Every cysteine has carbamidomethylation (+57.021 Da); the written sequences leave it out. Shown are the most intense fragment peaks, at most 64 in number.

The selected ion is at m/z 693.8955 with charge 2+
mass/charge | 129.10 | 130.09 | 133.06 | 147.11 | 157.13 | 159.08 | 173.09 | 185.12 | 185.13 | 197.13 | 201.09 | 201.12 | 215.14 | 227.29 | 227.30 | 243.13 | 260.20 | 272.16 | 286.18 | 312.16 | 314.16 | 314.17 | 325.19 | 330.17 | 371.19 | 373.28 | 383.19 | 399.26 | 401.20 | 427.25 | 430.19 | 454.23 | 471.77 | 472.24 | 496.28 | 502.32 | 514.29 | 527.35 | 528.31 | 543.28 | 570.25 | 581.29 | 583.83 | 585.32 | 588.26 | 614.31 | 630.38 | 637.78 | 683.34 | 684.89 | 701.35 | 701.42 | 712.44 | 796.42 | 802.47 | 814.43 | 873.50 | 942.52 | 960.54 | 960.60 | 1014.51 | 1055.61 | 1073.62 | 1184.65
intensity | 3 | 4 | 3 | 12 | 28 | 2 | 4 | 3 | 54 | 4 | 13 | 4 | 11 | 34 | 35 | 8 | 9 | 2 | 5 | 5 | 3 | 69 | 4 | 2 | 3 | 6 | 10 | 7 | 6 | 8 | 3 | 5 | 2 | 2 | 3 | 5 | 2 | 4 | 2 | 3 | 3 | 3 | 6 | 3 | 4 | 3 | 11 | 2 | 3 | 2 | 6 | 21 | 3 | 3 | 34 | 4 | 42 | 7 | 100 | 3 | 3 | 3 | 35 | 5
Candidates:
- IAELSATAQEIIK (confidence 99%)
Chemical formula: C61H107N15O21
Precursor error: -0.1 ppm
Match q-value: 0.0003
From protein: Apolipoprotein B-100 (APOB, P04114)
Protein positions: 4466-4478
Organism: Homo sapiens
Neutral mass: 1385.776 Da
Order taken from the database: I1-A2
Annotated peaks:
129.10 y1-18
130.09 y1-17
147.11 y1
157.13 a2
159.08 int. SA
173.09 int. AT
185.13 b2
201.09 int. AE
201.12 int. LS
215.14 int. EL-28
243.13 int. EL
260.20 y2
272.16 int. LSA
286.18 a3
312.16 int. ELS-18
314.17 b3
330.17 int. ELS
371.19 int. QEI
373.28 y3
399.26 a4
401.20 int. AELS
427.25 b4
430.19 int. TAQE
471.77 y9-18(2+)
496.28 b5-18
502.32 y4
514.29 b5
528.31 y10-18(2+)
585.32 b6
630.38 y5
684.89 precursor-18(2+)
701.42 y6
802.47 y7
873.50 y8
942.52 y9-18
960.54 y9
1014.51 b10
1055.61 y10-18
1073.62 y10
1184.65 y11-18

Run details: The sample material stems from Homo sapiens. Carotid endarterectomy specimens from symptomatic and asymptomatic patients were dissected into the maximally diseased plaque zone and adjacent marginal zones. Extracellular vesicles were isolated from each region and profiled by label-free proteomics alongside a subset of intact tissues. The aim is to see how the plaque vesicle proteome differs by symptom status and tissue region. Proteolytic enzyme: trypsin. The instrument in this experiment was Orbitrap Exploris 480; ions were fragmented by HCD.